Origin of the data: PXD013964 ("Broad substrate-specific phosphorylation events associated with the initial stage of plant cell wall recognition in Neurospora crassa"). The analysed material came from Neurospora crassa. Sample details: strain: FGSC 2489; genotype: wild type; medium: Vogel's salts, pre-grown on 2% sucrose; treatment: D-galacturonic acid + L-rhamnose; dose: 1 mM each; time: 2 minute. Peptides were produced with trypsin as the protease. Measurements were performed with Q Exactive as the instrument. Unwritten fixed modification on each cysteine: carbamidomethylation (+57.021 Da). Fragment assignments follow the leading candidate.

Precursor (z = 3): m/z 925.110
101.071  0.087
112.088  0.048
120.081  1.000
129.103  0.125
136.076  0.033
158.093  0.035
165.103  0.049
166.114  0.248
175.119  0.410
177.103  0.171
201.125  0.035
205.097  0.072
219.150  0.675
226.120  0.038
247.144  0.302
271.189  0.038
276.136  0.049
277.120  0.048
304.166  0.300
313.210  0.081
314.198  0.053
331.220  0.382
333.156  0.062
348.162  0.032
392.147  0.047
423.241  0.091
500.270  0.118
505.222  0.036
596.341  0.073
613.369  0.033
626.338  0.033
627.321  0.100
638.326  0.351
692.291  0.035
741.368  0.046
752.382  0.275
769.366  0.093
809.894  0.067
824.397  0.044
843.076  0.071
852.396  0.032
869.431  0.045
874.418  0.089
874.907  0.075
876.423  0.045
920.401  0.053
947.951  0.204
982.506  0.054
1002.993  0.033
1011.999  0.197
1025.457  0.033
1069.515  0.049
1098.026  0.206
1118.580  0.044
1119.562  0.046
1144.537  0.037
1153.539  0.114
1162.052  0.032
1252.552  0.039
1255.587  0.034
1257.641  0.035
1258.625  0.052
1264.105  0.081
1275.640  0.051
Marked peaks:
- 175.119: y1
- 331.220: y2
- 166.114: y2^2+
- 500.270: y8^2+
- 1275.640: y10
- 638.326: y10^2+
- 752.382: y12^2+
- 809.894: y13^2+
- 874.418: y14^2+
- 947.951: y15^2+
- 1011.999: y16^2+
- 1069.515: y17^2+
- 1098.026: y18^2+
- 1162.052: y19^2+
- 1264.105: y21^2+
- 247.144: b2
- 304.166: b3
- 158.093: y1-NH3
- 313.210: y2-H2O
- 626.338: y5-H2O
- 627.321: y5-NH3
- 741.368: y6-NH3
- 869.431: y7-NH3
- 982.506: y8-NH3
- 1257.641: y10-H2O
- 1258.625: y10-NH3
- 1002.993: y16-H2O^2+
- 1153.539: y19-NH3^2+
- 1255.587: y21-NH3^2+
- 219.150: a2
- 177.103: internal GF-CO
- 205.097: internal GF
- 276.136: internal FQ
- 277.120: internal FE
- 333.156: internal GFQ
- 392.147: internal FED
- 101.071: imm Q
- 112.088: imm R-NH3
- 120.081: imm F
Proposed peptides:
- FVGFQGDKFEDLDFELQNPTDRR - very high
Modified residues: none
Share of listed intensity explained: 83%
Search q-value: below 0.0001
Source protein: Carbamoyl phosphate synthase arginine-specific large chain, mitochondrial (arg-3, Q7SH52)
Residues: 486-508
Organism: Neurospora crassa
Residues the ladder does not order: F1-V2, L12-D13, F14-E15, L16-D21